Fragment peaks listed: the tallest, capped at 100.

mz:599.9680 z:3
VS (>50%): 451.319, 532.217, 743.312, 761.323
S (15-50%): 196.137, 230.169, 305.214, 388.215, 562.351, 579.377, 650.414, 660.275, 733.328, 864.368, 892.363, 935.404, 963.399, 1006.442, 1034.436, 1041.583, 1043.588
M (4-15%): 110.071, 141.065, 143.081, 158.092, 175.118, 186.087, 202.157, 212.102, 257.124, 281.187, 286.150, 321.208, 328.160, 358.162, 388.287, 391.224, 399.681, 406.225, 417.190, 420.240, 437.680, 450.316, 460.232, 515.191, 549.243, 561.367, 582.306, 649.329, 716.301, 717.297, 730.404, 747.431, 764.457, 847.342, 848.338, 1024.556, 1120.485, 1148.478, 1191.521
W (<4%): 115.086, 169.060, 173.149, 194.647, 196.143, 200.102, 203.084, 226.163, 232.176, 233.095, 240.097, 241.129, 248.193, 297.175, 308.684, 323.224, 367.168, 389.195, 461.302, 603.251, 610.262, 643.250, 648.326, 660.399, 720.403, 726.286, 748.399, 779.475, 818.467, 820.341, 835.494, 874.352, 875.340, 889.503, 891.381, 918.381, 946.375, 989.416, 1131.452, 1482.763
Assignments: 451.319 y1 +K(tmtpro); 226.163 y1++; 579.377 y2 +Q; 650.414 y3 +A; 764.457 y4 +N; 835.494 y5 +A; 286.150 b2 +RE; 417.190 b3 +M; 532.217 b4 +D; 660.275 b5 +Q; 761.323 b6 +T; 892.363 b7 +M; 963.399 b8 +A; 1034.436 b9 +A; 1148.478 b10 +N; 610.262 b11++ +A; 561.367 y2-H2O; 562.351 y2-NH3; 747.431 y4-NH3; 818.467 y5-NH3; 889.503 y6-NH3; 515.191 b4-NH3; 643.250 b5-NH3; 743.312 b6-H2O; 874.352 b7-H2O; 875.340 b7-NH3; 437.680 b7-H2O++; 946.375 b8-NH3; 1131.452 b10-NH3; 389.195 a3; 733.328 a6; 864.368 a7; 935.404 a8; 1006.442 a9; 1120.485 a10; 115.086 AA-CO internal; 143.081 AA internal; 158.092 AN-CO internal; 186.087 AN internal; 200.102 AQ internal; 203.084 MA internal; 233.095 TM internal; 257.124 AAN internal; 328.160 AANA internal; 305.214 intact tag
Proposed sequence: REMDQTMAANAQK(tmtpro)
Confidence in the match: 0.99
PTMs: a TMTpro tag on K13
Share of listed intensity explained: 69%
Backbone bonds with an ion: 11 of 12
Species: Mus musculus
Measured neutral mass: 1796.882 Da

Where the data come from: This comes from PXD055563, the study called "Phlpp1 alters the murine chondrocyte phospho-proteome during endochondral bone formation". The sample was taken from Mus musculus. Sample details: material: chondrocytes; extract: total protein (unenriched); fraction: 12. The proteins underwent trypsin digestion. The spectra were recorded on Orbitrap Fusion Lumos.